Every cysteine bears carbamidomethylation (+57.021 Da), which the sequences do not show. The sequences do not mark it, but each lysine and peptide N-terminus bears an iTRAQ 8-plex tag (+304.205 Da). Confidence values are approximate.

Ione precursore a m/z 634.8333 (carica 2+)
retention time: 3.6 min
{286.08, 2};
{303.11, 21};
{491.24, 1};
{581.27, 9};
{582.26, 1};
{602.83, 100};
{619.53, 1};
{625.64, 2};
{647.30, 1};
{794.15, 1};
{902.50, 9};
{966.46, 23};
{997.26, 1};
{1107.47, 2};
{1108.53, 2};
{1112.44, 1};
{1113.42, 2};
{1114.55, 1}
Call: SVGVM[Oxidation]GDQR
Estimated confidence: 0.99
Modified residues: oxidation on M5; Molecular formula: C44[13C]7H89N16[15N]O18S; Theoretical neutral mass: 1267.6497 Da; Backbone bonds with an ion: 3 of 8; From protein: GMP synthase [glutamine-hydrolyzing] (GUA1, P38625); Precursor neutral mass: 1267.652 Da; Order not fixed by the main ion series: S1-V2, G3-V4, M5-D7, Q8-R9
Peak annotations: b7 966.46 | y2 303.11 | p-H2O^2+ 625.64 | y2-NH3 286.08 | b4 647.30 | b2 491.24

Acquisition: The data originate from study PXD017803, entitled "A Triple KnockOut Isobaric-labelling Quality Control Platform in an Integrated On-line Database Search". The sample was prepared from Saccharomyces cerevisiae. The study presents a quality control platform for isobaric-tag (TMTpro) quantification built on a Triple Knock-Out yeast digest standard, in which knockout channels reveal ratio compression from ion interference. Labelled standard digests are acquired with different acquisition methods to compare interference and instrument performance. The sample was digested using trypsin. The spectra were recorded with CID fragmentation. Fragment masses are of low resolution, good to about 0.5 m/z.